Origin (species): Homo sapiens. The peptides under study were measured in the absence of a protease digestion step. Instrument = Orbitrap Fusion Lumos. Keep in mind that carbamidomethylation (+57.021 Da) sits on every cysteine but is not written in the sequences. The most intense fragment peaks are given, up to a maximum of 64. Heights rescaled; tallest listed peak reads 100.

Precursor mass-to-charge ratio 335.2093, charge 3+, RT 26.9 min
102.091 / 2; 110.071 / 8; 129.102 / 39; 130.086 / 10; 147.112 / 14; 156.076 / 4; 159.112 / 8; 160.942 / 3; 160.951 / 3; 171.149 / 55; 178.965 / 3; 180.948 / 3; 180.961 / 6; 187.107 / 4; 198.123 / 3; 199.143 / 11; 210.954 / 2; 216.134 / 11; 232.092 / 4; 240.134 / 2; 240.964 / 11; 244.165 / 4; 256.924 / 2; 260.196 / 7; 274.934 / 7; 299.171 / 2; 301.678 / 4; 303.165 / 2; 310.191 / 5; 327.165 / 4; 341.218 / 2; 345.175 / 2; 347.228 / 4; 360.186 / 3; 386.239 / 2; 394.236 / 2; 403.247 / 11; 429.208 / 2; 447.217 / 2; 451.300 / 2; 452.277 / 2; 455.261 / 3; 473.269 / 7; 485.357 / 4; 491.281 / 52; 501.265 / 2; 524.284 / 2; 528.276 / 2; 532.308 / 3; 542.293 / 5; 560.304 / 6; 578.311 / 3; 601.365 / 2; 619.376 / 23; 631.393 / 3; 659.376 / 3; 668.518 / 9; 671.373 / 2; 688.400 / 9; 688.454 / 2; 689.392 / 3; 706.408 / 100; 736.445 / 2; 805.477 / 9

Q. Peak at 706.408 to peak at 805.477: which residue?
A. That is a gap of 99.069, so it matches valine (V) (residue mass 99.068).

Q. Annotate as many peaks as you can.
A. 129.102 y1-H2O+ | 130.086 y1-NH3+ | 147.112 y1+ | 159.112 VS-CO internal | 171.149 a2+ | 187.107 VS internal | 198.123 SK-H2O internal | 199.143 b2+ | 216.134 SK internal | 232.092 SGS internal | 260.196 y2+ | 301.678 y6-NH3++ | 303.165 SKS internal | 310.191 y6++ | 345.175 SGSL internal | 347.228 y3+ | 360.186 SKSG internal | 386.239 y4-H2O+ | 394.236 y8-H2O++ | 473.269 y5-H2O+ | 491.281 y5+ | 601.365 y6-H2O+ | 619.376 y6+ | 688.400 y7-H2O+ | 706.408 y7+ | 805.477 y8+

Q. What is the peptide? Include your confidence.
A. VVVSKSGSLK (confident)

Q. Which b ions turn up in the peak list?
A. b2.